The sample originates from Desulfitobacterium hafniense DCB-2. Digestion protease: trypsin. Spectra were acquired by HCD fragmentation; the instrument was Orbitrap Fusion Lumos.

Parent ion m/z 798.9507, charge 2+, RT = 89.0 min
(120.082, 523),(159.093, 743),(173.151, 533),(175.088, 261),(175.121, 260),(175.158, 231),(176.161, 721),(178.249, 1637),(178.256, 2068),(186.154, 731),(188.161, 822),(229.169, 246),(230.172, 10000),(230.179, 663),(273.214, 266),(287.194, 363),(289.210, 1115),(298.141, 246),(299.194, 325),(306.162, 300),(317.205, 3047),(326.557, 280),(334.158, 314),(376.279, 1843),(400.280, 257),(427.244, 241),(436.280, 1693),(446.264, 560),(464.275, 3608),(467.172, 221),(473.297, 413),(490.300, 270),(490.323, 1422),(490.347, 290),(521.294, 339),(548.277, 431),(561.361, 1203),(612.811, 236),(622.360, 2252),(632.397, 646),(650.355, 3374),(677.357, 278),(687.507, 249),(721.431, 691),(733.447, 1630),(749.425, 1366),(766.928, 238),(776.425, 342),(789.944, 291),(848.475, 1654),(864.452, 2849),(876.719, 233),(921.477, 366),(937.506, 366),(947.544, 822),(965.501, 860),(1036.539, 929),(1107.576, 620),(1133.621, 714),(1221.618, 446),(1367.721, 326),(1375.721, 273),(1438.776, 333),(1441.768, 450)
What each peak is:
m/z 376.279: y(1)
m/z 490.323: y(2)
m/z 561.361: y(3)
m/z 632.397: y(4)
m/z 733.447: y(5)
m/z 848.475: y(6)
m/z 947.544: y(7)
m/z 1133.621: y(8)
m/z 317.205: b(1)
m/z 464.275: b(2)
m/z 650.355: b(3)
m/z 749.425: b(4)
m/z 864.452: b(5)
m/z 965.501: b(6)
m/z 1036.539: b(7)
m/z 1107.576: b(8)
m/z 1221.618: b(9)
m/z 473.297: y(2)-NH3
m/z 446.264: b(2)-H2O
m/z 289.210: a(1)
m/z 436.280: a(2)
m/z 622.360: a(3)
m/z 721.431: a(4)
m/z 937.506: a(6)
m/z 789.944: precursor-H2O++
m/z 306.162: int. FW-CO
m/z 334.158: int. FW
m/z 120.082: imm(F)
m/z 159.093: imm(W)
m/z 230.172: cleaved tag
Rank 1: (+229.16)-SFWVDTAANK(+229.16) (prob. 0.99)
PTMs: a TMT 6/10/11-plex tag on the N-terminus and a TMT 6/10/11-plex tag on K10
Molecular formula: C68[13C]8H115N15[15N]2O20
Calculated monoisotopic mass: 1595.8713 Da
Precursor error: +9.7 ppm
Share of listed intensity explained: 75%
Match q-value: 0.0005
Peptide ends: one end was not made by the enzyme
Order not fixed by the main ion series: none